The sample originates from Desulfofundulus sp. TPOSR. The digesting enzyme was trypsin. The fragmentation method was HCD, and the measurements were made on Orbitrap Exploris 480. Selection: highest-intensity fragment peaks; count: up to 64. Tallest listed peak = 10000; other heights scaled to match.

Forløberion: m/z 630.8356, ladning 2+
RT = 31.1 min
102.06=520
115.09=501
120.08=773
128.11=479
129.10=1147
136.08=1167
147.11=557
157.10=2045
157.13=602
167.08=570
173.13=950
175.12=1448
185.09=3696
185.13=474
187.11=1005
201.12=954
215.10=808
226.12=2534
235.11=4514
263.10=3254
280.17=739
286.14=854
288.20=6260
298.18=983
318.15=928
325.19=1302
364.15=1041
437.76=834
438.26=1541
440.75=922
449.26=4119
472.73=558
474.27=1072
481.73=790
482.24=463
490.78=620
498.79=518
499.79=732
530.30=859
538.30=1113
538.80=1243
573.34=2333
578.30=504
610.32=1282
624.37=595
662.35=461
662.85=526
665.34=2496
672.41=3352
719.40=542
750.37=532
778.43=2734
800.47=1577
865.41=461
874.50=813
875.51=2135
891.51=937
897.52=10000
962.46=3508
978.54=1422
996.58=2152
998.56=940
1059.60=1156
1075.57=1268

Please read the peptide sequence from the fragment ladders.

In neutral form, the 2+ precursor at m/z 630.8356 has a mass of 1259.657 Da.

y series, read from the C-terminus, starting from water plus a proton (19.018):
y1 175.12: +156.10 = R
y2 288.20: +113.08 = L/I
y? 474.27: +186.07 = a mass that would fit W, or A + D, or E + G
y? 573.34: +99.07 = V
y? 672.41: +99.07 = V
y? 800.47: +128.06 = Q
y? 897.52: +97.05 = P
y? 998.56: +101.04 = T
Going from the last y ion to the whole peptide (MH+): 262.10 = a mass that would fit D + F

b ions: N-terminus first, starting mass one proton (1.007):
b2 263.10: +262.09 = a mass that would fit D + F, or M + M
b3 364.15: +101.05 = T

Putting the steps together: <gap 262.09>TPQVV<gap 186.07>LR. This is not a full sequence. Mass does not tell L from I, so L stands for either.

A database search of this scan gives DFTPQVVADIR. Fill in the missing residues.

DF weighs 262.095, for the gap of 262.09.
AD weighs 186.064, for the gap of 186.07.
Whole peptide: calculated 1259.651 Da, measured 1259.657.

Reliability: 99%
What each peak is:
imm(F)	120.08
y1	175.12
int(PQ)	226.12
a2	235.11
b2	263.10
int(VAD)	286.14
y2	288.20
int(PQV)	325.19
b3	364.15
y8-NH3(2+)	440.75
y8(2+)	449.26
y4	474.27
y9-H2O(2+)	490.78
y9(2+)	499.79
y5	573.34
int(PQVVAD)	610.32
y6	672.41
y7	800.47
y8	897.52
y9	998.56
Likely also present: IAPSILSANFAR/2 at m/z 630.36, with b2 185.13, y5 578.30, y6 665.34, y7 778.43, y8 891.51, y9 978.54